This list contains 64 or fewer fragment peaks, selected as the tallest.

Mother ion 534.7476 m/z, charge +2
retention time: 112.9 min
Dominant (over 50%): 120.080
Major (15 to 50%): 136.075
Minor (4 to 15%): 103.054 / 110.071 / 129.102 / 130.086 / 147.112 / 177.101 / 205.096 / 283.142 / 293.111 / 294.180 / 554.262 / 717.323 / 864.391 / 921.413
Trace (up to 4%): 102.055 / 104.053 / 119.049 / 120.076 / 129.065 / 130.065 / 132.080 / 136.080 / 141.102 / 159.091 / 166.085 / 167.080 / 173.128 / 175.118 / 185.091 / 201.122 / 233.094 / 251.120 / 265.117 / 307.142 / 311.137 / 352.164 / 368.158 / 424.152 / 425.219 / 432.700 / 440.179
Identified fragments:
y1 +K: 147.112
y2 +F: 294.180
y3 +M: 425.219
y4 +E: 554.262
y5 +Y: 717.323
y6 +F: 864.391
y6(2+): 432.700
y7 +G: 921.413
b2 +FG: 205.096
b3 +F: 352.164
y1-H2O: 129.102
y1-NH3: 130.086
a2: 177.101
int YE-CO: 265.117
int FY-CO: 283.142
int YE: 293.111
int FY: 311.137
int GFY: 368.158
int YEM: 424.152
int FYE: 440.179
imm(E): 102.055
imm(M): 104.053
imm(F): 120.080
imm(Y): 136.075
Match: FGFYEMFK (prob. 0.99)
Calculated mass: 1067.4786 Da; Precursor error: +1.9 ppm; Explained intensity: 85%; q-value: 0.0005; Source protein: Phosphate carrier protein, mitochondrial (Bm13762, A0A0H5SBT6); Protein positions: 154-161; Species: Brugia malayi

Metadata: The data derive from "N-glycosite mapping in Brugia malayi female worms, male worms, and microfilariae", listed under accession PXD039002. The material is from Brugia malayi. Conditions of this sample: material: microfilariae; time: microfilariae; treatment: PNGase F deglycosylation in 18O water; extract: total tryptic peptides (no enrichment). Proteolytic enzyme: trypsin. The spectra come from Q Exactive, and fragmentation was by HCD.